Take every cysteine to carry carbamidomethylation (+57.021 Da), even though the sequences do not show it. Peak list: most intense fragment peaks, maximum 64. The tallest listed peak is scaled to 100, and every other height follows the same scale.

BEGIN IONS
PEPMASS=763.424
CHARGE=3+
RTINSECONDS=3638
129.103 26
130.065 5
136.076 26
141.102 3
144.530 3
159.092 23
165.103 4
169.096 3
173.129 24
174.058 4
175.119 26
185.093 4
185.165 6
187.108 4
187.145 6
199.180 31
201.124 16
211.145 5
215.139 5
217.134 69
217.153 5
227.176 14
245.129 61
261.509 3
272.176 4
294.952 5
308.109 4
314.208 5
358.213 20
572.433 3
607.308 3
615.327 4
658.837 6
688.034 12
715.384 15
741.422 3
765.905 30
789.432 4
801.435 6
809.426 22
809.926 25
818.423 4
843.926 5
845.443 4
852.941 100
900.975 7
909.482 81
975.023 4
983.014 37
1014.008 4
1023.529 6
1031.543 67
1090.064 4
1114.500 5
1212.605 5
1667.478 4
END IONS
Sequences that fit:
  LLPFLSSTISPYYRQSLFR (99%)
Formula: C109H166N26O28
Bonds covered: 10 of 18
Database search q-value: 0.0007
Protein: Alpha-crystallin A chain (CRYAA, P02489)
Position in protein: 36-54
Species: Homo sapiens
Measured neutral mass: 2287.250 Da
Cleavage: one end was not made by the enzyme
Order taken from the database: P11-F18
Ions assigned: imm. Y = 136.076, internal LS-28 = 173.129, y1 = 175.119, internal SP = 185.093, internal TI-28 = 187.145, a2 = 199.180, internal LS = 201.124, internal LP = 211.145, internal TI = 215.139, internal PF-28 = 217.134, b2 = 227.176, internal PF = 245.129, internal LPF = 358.213, y9(2+) = 615.327, y10(2+) = 658.837, y17(3+) = 688.034, y11(2+) = 715.384, y12(2+) = 765.905, y6-17 = 789.432, y13(2+) = 809.426, y13(2+) isotope = 809.926, y14-18(2+) = 843.926, y14(2+) = 852.941, y15-17(2+) = 900.975, y15(2+) = 909.482, b17-18(2+) = 975.023, y16(2+) = 983.014, y17(2+) = 1031.543, y9-17 = 1212.605

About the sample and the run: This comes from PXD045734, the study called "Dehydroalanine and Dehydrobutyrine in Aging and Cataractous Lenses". Sample origin: Homo sapiens. Conditions of this sample: material: lens fiber cells; extract: urea-insoluble fraction; lens region: outer nucleus. The enzyme used for digestion was trypsin. Data were collected with HCD fragmentation on Q Exactive.